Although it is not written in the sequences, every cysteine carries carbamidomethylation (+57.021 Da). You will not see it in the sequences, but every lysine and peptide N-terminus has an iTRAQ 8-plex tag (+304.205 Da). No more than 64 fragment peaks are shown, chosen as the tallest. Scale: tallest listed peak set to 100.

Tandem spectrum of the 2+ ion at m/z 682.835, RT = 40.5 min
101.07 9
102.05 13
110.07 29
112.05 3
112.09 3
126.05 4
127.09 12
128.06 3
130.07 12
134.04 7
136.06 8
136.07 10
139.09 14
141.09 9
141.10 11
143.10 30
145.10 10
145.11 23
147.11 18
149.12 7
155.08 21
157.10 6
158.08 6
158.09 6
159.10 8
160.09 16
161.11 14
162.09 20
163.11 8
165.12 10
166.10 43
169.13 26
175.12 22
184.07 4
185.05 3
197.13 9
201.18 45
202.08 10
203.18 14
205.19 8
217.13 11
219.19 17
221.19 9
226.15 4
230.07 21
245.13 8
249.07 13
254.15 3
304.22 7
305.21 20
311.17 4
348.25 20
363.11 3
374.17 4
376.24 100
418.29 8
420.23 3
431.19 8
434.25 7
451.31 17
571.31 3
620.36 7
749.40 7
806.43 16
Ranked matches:
1. APFEGPVNDD - firm, 99%
PTMs: only the fixed ones
Chemical formula: C53[13C]7H89N14[15N]O21
Matched intensity: 24%
Bonds covered: 7 of 9
Protein: Endonuclease G inhibitor, isoform A (EndoGI, Q9V3V9)
Protein positions: 350-359
Precursor neutral mass: 1363.655 Da
Residues whose order the peaks leave open: P2-F3, P6-V7
Matched peaks:
101.07 9 ?
102.05 13 Imm-E
110.07 29 ?
112.05 3 ?
112.09 3 ?
126.05 4 ?
127.09 12 ?
128.06 3 ?
130.07 12 ?
134.04 7 y1
136.06 8 ?
136.07 10 ?
139.09 14 ?
141.09 9 ?
141.10 11 ?
143.10 30 ?
145.10 10 ?
145.11 23 ?
147.11 18 ?
149.12 7 ?
155.08 21 ?
157.10 6 ?
158.08 6 ?
158.09 6 ?
159.10 8 ?
160.09 16 ?
161.11 14 ?
162.09 20 ?
163.11 8 ?
165.12 10 ?
166.10 43 ?
169.13 26 ?
175.12 22 ?
184.07 4 ?
185.05 3 ?
197.13 9 ?
201.18 45 ?
202.08 10 ?
203.18 14 ?
205.19 8 ?
217.13 11 ?
219.19 17 ?
221.19 9 ?
226.15 4 ?
230.07 21 ?
245.13 8 ?
249.07 13 y2
254.15 3 ?
304.22 7 ?
305.21 20 tag ion
311.17 4 ?
348.25 20 a1
363.11 3 y3
374.17 4 ?
376.24 100 b1
418.29 8 ?
420.23 3 ?
431.19 8 ?
434.25 7 ?
451.31 17 ?
571.31 3 ?
620.36 7 b3
749.40 7 b4
806.43 16 b5

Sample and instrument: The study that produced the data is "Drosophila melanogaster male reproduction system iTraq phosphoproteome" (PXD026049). Sample organism: Drosophila melanogaster. enzyme=trypsin. The measurements used Q Exactive HF as the mass spectrometer and HCD for fragmentation.